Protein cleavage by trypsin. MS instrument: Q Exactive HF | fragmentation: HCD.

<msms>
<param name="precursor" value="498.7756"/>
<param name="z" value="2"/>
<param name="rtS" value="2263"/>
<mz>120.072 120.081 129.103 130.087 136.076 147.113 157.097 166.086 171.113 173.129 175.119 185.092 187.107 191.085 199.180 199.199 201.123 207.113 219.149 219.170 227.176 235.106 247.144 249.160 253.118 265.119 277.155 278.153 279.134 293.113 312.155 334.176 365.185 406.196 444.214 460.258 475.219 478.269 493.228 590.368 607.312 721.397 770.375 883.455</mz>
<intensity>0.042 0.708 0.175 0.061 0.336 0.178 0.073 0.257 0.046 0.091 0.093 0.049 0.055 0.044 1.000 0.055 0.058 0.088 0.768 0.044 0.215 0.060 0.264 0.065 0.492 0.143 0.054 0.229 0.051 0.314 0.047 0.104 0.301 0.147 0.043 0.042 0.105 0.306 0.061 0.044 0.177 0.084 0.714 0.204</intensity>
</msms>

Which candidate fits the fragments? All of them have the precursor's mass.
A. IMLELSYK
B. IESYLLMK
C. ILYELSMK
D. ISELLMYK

Candidate C: ILYELSMK. Matching the b and y ions to the spectrum gives 2 for A, 4 for B, 8 for C and 3 for D.

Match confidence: confident
Interpreted peaks: 199.18 (a(2)); 770.38 (y(6)); 136.08 (Imm-Y); 293.11 (internal YE); 478.27 (y(4)); 365.19 (y(3)); 278.15 (y(2)); 227.18 (b(2)); 883.46 (y(7)); 147.11 (y(1)); 607.31 (y(5)); 129.10 (y(1)-H2O); 406.20 (internal LYE); 265.12 (internal YE-CO); 173.13 (internal LS-CO); 249.16 (internal LY-CO); 493.23 (internal YELS); 130.09 (y(1)-NH3); 201.12 (internal LS); 277.16 (internal LY); 460.26 (y(4)-H2O)